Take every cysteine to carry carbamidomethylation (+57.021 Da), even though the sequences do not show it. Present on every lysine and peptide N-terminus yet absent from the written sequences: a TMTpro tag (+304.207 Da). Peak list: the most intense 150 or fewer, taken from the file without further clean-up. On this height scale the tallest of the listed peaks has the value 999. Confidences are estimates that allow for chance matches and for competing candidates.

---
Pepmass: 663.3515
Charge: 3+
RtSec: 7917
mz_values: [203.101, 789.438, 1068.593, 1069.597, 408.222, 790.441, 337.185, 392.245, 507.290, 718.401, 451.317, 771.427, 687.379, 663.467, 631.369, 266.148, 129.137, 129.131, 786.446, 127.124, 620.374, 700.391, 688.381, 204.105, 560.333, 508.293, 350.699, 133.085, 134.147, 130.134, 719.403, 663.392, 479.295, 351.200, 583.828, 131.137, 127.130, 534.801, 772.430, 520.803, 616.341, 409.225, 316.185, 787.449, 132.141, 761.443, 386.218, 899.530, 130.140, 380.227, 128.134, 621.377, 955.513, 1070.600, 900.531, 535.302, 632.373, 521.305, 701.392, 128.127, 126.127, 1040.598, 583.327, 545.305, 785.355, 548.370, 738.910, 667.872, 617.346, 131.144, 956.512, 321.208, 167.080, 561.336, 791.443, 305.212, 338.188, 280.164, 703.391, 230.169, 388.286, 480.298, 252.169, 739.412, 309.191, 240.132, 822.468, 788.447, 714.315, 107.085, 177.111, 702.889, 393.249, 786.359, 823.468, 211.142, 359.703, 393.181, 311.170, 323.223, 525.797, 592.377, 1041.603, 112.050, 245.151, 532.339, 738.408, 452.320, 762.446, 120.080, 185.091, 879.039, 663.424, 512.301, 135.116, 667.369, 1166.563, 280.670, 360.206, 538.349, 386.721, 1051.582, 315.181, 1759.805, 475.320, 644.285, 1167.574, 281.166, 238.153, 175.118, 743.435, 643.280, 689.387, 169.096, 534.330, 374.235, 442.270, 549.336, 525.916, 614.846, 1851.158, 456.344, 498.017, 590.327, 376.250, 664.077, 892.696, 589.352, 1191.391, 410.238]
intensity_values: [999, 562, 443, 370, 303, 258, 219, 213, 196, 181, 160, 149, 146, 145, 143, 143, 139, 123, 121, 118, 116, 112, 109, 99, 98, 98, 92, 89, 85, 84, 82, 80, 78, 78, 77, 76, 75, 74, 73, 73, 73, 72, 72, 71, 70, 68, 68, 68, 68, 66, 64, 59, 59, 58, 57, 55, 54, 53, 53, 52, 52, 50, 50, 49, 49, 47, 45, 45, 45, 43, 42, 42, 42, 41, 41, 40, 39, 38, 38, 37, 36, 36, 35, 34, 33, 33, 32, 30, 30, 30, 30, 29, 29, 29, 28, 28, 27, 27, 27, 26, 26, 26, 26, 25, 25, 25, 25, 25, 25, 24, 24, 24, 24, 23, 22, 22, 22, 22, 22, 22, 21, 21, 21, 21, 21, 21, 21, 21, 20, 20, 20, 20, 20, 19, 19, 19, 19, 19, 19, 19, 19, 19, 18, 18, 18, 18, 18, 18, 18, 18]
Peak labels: reporter = 126.13 | reporter = 127.12 | reporter = 127.13 | reporter = 128.13 | reporter = 128.13 | reporter = 129.13 | reporter = 129.14 | reporter = 130.13 | reporter = 130.14 | reporter = 131.14 | reporter = 131.14 | reporter = 132.14 | reporter = 134.15 | internal PA = 169.10 | y2-H2O = 185.09 | y2 = 203.10 | y2+i = 204.11 | internal LP = 211.14 | internal PAA = 240.13 | internal PPA = 266.15 | cleaved tag = 305.21 | internal PAAA = 311.17 | y3 = 316.19 | internal PPAA = 337.19 | internal PPAA+i = 338.19 | b1 = 392.25 | b1+i = 393.25 | internal PPAAA = 408.22 | internal PPAAA+i = 409.23 | internal PAAAV = 410.24 | internal PPAAAV = 507.29 | internal PPAAAV+i = 508.29 | a3 = 532.34 | b3 = 560.33 | b3+i = 561.34 | b4 = 631.37 | b4+i = 632.37 | internal PS[Phospho]LPPA = 643.28 | b5-H2O = 700.39 | b5-H2O+i = 701.39 | b5 = 718.40 | b5+i = 719.40 | a6 = 761.44 | a6+i = 762.45 | b6-H2O = 771.43 | b6-H2O+i = 772.43 | b6 = 789.44 | b6+i = 790.44 | b6+2i = 791.44 | y9 = 822.47 | y9+i = 823.47 | b8-H3PO4 = 955.51 | b8-H3PO4+i = 956.51 | b9-H3PO4 = 1068.59 | b9-H3PO4+i = 1069.60 | b9-H3PO4+2i = 1070.60 | b9 = 1166.56 | b9+i = 1167.57
Sequence: SPAASAPS[Phospho]LPPAAAVLPS
Confidence: high
Modified residues: phosphorylation on S8
Theoretical neutral mass: 1987.0352 Da
Error: -1.3 ppm
Bond coverage: 8 of 17
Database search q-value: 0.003
Specificity: one end was not made by the enzyme
Stretches of unproven order: P2-A3, P7-L9, P10-V15, P17-S18

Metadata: Sample conditions: fraction: 1. Digestion was done with trypsin. Precursors were fragmented using HCD.